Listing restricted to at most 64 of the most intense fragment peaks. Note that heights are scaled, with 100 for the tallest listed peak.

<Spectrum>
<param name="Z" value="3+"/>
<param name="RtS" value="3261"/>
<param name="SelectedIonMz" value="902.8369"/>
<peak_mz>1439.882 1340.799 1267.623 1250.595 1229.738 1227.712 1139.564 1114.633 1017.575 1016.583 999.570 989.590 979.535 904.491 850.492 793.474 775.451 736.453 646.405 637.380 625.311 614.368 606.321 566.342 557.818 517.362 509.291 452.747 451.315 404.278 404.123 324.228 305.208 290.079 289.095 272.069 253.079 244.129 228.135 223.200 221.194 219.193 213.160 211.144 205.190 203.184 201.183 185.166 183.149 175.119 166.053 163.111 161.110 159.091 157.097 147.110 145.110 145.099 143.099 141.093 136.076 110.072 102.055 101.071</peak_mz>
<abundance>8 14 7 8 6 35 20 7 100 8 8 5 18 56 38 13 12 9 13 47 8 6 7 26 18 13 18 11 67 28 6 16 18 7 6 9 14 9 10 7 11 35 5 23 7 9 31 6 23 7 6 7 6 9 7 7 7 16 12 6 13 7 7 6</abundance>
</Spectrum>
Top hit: [+304.2054]-VLEEELPILVQC[+57.0215]EGGVADK[+304.2054] [very high]
Modifications: an iTRAQ 8-plex tag on the N-terminus, carbamidomethylation on C12 and an iTRAQ 8-plex tag on K19; Formula: C105[13C]14H200N28[15N]2O38S; Bonds covered: 18 of 18; Order not fixed by the main ion series: none
Peak labels: 451.315 (y1 +K[+304.2054]), 566.342 (y2 +D), 637.380 (y3 +A), 736.453 (y4 +V), 793.474 (y5 +G), 850.492 (y6 +G), 979.535 (y7 +E), 1139.564 (y8 +C[+57.0215]), 1267.623 (y9 +Q), 404.278 (b1 +[+304.2054]-V), 517.362 (b2 +L), 646.405 (b3 +E), 775.451 (b4 +E), 904.491 (b5 +E), 1017.575 (b6 +L), 1114.633 (b7 +P), 1227.712 (b8 +I), 1340.799 (b9 +L), 1439.882 (b10 +V), 1250.595 (y9-NH3), 625.311 (y9-H2O++), 999.570 (b6-H2O), 157.097 (int GV), 183.149 (int LP-CO), 185.166 (int LV-CO), 211.144 (int LP), 213.160 (int LV), 228.135 (int VQ), 272.069 (int C[+57.0215]E-H2O), 289.095 (int QC[+57.0215]), 290.079 (int C[+57.0215]E), 324.228 (int LPI), 404.123 (int C[+57.0215]EGG), 101.071 (immonium Q), 102.055 (immonium E)

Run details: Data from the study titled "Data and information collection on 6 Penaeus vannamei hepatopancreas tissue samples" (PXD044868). Origin (species): Penaeus vannamei. Experimental condition: material: hepatopancreas; treatment: white spot syndrome virus infection; time: 12 h post infection. The enzyme used for digestion was trypsin. Data were collected on Q Exactive HF.